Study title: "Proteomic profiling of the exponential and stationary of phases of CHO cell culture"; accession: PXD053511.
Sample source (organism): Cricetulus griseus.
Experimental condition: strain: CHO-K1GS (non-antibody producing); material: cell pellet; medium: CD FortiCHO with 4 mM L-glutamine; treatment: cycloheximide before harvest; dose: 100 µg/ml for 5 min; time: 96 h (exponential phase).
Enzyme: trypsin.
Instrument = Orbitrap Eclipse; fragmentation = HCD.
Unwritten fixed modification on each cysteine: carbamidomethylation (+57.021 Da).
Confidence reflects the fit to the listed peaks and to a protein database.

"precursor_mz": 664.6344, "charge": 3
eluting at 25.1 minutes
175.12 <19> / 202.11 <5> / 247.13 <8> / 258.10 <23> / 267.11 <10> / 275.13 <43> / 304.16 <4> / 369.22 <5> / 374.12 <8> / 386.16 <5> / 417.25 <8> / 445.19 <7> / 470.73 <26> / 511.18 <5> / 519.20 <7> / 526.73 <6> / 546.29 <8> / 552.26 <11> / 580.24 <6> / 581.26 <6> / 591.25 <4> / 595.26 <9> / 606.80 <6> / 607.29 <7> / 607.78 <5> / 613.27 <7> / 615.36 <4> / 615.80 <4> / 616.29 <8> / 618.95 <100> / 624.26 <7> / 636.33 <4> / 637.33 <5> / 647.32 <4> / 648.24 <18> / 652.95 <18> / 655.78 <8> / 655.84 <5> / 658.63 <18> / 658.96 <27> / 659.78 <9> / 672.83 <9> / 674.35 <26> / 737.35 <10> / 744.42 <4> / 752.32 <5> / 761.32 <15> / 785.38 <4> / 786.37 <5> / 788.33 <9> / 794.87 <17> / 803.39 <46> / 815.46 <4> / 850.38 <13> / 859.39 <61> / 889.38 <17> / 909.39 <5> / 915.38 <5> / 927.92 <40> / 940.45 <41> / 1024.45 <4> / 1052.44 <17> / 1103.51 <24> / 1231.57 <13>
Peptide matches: {"HHEDEIQYHEQEIER": "confident, 99%"}
Precursor mass error: +2.2 ppm
Source protein: ATPase inhibitor, mitochondrial (Atp5if1, G3H1Z3)
Organism: Cricetulus griseus
Order not fixed by the main ion series: none
Fragment matches:
  175.12 y1
  247.13 a2
  267.11 internal HE
  275.13 b2
  304.16 y2
  374.12 internal EDE
  386.16 b3-H2O
  417.25 y3
  445.19 b7^2
  470.73 y7^2
  511.18 internal HEDE
  519.20 b4
  526.73 b8^2
  546.29 y4
  552.26 y8^2
  595.26 b9^2
  607.29 y9-H2O^2
  607.78 y9-NH3^2
  616.29 y9^2
  618.95 y14^3
  648.24 b5
  658.63 prec-H2O^3
  658.96 prec-NH3^3
  659.78 b10^2
  672.83 y10^2
  674.35 y5
  737.35 y11^2
  761.32 b6
  785.38 y6-H2O
  788.33 b12^2
  794.87 y12^2
  803.39 y6
  850.38 y13-H2O^2
  859.39 y13^2
  889.38 b7
  909.39 b14^2
  927.92 y14^2
  940.45 y7
  1024.45 a8
  1052.44 b8
  1103.51 y8
  1231.57 y9